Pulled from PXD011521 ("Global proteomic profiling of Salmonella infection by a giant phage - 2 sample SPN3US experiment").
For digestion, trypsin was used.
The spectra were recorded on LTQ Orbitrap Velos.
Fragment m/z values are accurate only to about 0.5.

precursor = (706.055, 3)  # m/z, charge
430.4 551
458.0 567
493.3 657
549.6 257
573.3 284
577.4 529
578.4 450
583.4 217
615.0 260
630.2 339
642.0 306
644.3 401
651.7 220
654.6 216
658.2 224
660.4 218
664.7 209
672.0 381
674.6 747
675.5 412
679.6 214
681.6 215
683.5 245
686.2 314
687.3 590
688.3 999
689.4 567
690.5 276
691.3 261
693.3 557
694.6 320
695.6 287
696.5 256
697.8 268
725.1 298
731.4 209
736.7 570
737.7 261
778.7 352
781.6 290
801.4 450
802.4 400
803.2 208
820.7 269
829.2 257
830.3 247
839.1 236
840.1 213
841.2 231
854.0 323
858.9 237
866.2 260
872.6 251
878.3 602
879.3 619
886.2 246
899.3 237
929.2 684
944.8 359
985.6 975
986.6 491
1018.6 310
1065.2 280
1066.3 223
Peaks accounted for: y6 (688.3), y9 +NDT (1018.6), y12^2 +IAL (658.2), b8 (801.4), b10^2 +IA (493.3), b13^2 +LND (664.7), b17^2 (879.3), b18^2 +V (929.2), b19^2 or b10 (985.6), y6+i (689.4)
Match: [Delta:H(2)C(2)]-VAEAGYIAIALNDTTEVVIK (long shot, 30%)
Observed mass: 2115.143 Da